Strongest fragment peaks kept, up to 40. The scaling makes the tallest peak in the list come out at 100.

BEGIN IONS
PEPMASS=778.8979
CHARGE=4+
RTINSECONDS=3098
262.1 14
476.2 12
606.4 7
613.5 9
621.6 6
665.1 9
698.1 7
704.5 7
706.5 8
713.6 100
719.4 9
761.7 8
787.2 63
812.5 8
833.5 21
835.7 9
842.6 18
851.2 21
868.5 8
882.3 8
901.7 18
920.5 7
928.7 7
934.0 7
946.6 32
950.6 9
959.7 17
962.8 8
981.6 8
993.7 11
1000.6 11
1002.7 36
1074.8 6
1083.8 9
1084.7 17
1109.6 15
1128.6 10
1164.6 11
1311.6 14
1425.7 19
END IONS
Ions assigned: {"y2": 262.1, "y4": 476.2, "y5": 613.5, "y7": 812.5, "y9": 1000.6, "y10": 1128.6, "y11 2+": 621.6, "y12 2+": 665.1, "y13": 1425.7, "y13 2+": 713.6, "y14 2+": 787.2, "y15 2+": 851.2, "y16 2+": 901.7, "y18 2+": 1002.7, "y19 2+": 1083.8, "y23 3+": 868.5, "y26 3+": 962.8, "b7": 704.5, "b8": 833.5, "b9": 946.6, "b10": 1109.6, "b12": 1311.6, "b9-H2O": 928.7}
Best candidate: KVPQGPPEIYSDTQFPSLQSTAKHVDSR, confident, 99%
PTMs: none | Calculated mass: 3111.5625 Da | Intensity explained: 73% | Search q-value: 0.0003 | Taxon: Pogona vitticeps | Neutral mass: 3111.562 Da | Order not fixed by the main ion series: K1-V2, P3-G5, S11-D12, S20-T21, A22-K23, V25-D26, S27-R28

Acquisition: Source organism: Pogona vitticeps. Proteolytic enzyme: trypsin. Instrument: Orbitrap Fusion Lumos. Fragments were measured at unit resolution, so match them within 0.5 m/z.